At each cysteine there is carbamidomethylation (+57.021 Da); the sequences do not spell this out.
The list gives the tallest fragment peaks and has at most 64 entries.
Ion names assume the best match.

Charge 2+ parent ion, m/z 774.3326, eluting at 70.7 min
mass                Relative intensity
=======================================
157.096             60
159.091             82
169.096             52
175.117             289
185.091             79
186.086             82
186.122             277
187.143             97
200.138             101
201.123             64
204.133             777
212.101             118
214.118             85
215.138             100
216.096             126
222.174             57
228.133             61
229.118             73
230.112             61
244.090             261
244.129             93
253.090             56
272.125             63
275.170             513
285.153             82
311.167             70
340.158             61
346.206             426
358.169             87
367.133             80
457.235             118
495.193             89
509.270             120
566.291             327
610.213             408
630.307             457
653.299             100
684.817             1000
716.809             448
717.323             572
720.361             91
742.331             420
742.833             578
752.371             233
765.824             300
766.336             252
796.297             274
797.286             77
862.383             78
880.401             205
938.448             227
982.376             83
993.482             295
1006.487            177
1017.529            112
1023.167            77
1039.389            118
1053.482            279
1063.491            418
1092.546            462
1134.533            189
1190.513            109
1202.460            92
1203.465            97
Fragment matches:
mz,ion
204.133,y2
275.170,y3
346.206,y4
509.270,y5
566.291,y6
752.371,y7
938.448,y8
1053.482,y9
244.090,b2
495.193,b4
610.213,b5
796.297,b6
982.376,b7
1039.389,b8
1202.460,b9
186.122,y2-H2O
216.096,a2
765.824,p-NH3²⁺
367.133,internal NHD
159.091,W immonium
1203.465,b9 isotope
Suggested sequence: NENHDWWGYAAGK
Estimated probability: 0.99
PTMs: none
Chemical formula: C70H90N20O21
Calculated monoisotopic mass: 1546.6589 Da
Intensity explained: 39%
Precursor neutral mass: 1546.651 Da
Order not shown by the fragments: N1-E2, N3-H4, G12-K13

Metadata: Digestion enzyme: trypsin. Analysis was carried out on Q Exactive.